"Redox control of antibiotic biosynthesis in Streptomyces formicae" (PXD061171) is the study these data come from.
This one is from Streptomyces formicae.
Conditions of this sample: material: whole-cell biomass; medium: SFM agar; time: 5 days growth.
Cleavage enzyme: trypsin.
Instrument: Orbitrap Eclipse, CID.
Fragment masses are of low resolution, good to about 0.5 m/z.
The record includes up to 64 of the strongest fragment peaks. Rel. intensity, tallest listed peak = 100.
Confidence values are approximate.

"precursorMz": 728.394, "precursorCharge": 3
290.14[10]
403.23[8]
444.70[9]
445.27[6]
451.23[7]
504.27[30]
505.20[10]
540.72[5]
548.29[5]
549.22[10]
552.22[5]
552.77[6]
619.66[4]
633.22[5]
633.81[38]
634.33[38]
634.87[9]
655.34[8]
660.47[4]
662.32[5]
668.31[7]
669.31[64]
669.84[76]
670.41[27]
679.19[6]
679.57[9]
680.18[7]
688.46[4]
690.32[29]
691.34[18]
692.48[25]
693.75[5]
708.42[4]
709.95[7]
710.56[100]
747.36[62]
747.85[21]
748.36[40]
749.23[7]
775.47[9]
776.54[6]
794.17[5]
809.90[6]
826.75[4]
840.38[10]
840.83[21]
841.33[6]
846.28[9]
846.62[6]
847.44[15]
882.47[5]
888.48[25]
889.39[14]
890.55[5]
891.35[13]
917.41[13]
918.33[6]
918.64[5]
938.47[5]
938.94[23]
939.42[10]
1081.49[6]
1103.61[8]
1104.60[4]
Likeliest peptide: [+304.2071]-IDELISQYAVGWTLDR, probability 99%
PTMs: a TMTpro tag on the N-terminus | Molecular formula: C93[13C]7H156N22[15N]2O30 | Bonds covered: 11 of 15 | Organism: Streptomyces formicae | Observed mass: 2182.160 Da
Interpreted peaks:
- 669.84: b9 2+
- 747.36: y6
- 633.81: b8 2+
- 504.27: y4
- 690.32: y5
- 888.48: b5
- 747.85: b11 2+
- 840.83: b12 2+
- 889.39: b5 iso1
- 917.41: y8
- 891.35: b13 2+
- 290.14: y2
- 505.20: y4 iso1
- 846.28: y7
- 775.47: b4
- 403.23: y3
- 1103.61: b7
- 709.95: b10-H2O 2+
- 918.33: y8 iso1
- 662.32: b3
- 540.72: y9 2+
- 938.47: b14-H2O 2+
- 1104.60: b7 iso1
- 660.47: b9-H2O 2+